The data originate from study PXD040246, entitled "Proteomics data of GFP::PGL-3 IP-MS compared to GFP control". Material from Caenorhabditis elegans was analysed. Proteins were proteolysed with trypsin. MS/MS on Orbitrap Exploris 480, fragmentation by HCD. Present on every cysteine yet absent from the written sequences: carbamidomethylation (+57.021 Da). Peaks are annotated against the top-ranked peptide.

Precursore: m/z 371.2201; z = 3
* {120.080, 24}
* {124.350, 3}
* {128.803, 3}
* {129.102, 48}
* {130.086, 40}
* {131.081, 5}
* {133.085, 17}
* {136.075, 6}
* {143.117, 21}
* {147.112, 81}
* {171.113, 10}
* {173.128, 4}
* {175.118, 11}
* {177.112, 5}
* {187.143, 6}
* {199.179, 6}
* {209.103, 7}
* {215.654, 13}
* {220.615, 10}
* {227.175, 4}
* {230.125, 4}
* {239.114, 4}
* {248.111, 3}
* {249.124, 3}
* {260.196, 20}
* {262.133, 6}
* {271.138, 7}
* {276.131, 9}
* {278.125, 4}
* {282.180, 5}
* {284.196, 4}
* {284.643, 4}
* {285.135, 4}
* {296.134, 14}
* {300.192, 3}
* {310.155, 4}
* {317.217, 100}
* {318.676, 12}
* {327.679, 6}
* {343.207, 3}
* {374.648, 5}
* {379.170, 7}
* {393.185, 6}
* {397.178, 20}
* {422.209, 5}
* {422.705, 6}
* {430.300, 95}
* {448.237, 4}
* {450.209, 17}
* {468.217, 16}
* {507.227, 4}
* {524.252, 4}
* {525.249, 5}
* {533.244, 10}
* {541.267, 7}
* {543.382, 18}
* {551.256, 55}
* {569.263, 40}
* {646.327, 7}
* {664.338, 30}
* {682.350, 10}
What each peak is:
- 147.11: y1 +K
- 260.20: y2 +L
- 317.22: y3 +G
- 430.30: y4 +L
- 215.65: y4^2
- 543.38: y5 +L
- 296.13: b3 +SAH
- 397.18: b4 +T
- 468.22: b5 +A
- 569.26: b6 +T
- 285.14: b6^2
- 682.35: b7 +L
- 129.10: y1-18
- 130.09: y1-17
- 300.19: y3-17
- 278.13: b3-18
- 379.17: b4-18
- 450.21: b5-18
- 551.26: b6-18
- 276.13: b6-18^2
- 664.34: b7-18
- 131.08: a2
- 541.27: a6
- 143.12: internal LG-28
- 171.11: internal LG
- 199.18: internal LL-28
- 209.10: internal AH
- 227.18: internal LL
- 239.11: internal HT
- 284.20: internal LLG
Interpretation: SAHTATLLGLK [0.99]
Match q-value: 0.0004; Source protein: ATP-dependent 6-phosphofructokinase 1 (pfk-1.1, Q9TZL8); Neutral mass: 1110.638 Da; Residues whose order the peaks leave open: S1-H3